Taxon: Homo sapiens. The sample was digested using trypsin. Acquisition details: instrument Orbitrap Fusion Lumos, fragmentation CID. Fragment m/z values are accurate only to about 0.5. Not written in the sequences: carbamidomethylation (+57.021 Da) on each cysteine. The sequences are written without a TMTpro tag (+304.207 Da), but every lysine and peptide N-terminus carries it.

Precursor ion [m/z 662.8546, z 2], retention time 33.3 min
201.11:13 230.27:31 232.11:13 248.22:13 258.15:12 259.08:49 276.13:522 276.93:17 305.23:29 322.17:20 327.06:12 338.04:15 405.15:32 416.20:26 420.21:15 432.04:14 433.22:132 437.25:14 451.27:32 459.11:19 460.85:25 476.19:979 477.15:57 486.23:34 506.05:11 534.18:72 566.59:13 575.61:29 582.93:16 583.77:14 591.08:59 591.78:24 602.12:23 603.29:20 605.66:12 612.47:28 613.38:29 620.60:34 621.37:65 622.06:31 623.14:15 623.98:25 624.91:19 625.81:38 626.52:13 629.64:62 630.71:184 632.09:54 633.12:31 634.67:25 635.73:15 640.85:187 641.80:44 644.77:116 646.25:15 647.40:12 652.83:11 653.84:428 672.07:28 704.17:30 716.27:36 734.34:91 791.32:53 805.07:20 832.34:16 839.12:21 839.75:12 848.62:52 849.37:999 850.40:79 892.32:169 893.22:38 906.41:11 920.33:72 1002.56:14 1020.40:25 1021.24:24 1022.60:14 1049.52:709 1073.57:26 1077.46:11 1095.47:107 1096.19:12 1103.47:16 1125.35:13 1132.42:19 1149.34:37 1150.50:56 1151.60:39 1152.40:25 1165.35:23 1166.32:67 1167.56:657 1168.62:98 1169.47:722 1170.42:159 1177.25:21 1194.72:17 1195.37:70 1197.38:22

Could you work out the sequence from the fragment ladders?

A neutral mass of 1323.695 Da follows from the precursor at m/z 662.8546 with charge 2+.

From a start of water plus a proton (19.018), the y ions read from the C-terminal end:
y2 276.13: +257.11 = a gap that fits A + W, or C(+57.02) + P, or E + Q, or R + T (order open)
y4 476.19: +200.06 = a gap that fits A + E, or L/I + S, or T + V (order open)
y(n) 791.32: +315.13 = a gap that fits E + W (order open)
y(n) 892.32: +101.00 = T
Spacing between the final y ion and MH+: 432.38 = Q with the terminal +304.21

The b series is read from the N-terminus and starts from a proton (1.007):
b1 433.22: +432.21 = Q with the terminal +304.21
b2 534.18: +100.96 = T
b3 621.37: +87.19 = S
b4 734.34: +112.97 = L/I
b5 849.37: +115.03 = D
b6 920.33: +70.96 = A
b7 1049.52: +129.19 = E
b8 1150.50: +100.98 = T
How far from the last b ion to MH+ minus water? 156.19 = R

Peptide matched to the spectrum: QTSLDAETR, computed mass 1323.695 Da. The ladders do not distinguish L from I.

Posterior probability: 99%
Peaks accounted for: 276.13 -> y(2) | 476.19 -> y(4) | 791.32 -> y(7) | 892.32 -> y(8) | 433.22 -> b(1) | 534.18 -> b(2) | 621.37 -> b(3) | 734.34 -> b(4) | 849.37 -> b(5) | 920.33 -> b(6) | 1049.52 -> b(7) | 1150.50 -> b(8) | 259.08 -> y(2)-NH3 | 716.27 -> b(4)-H2O | 653.84 -> precursor-H2O^2 | 477.15 -> y(4) iso1 | 850.40 -> b(5) iso1 | 893.22 -> y(8) iso1 | 1151.60 -> b(8) iso1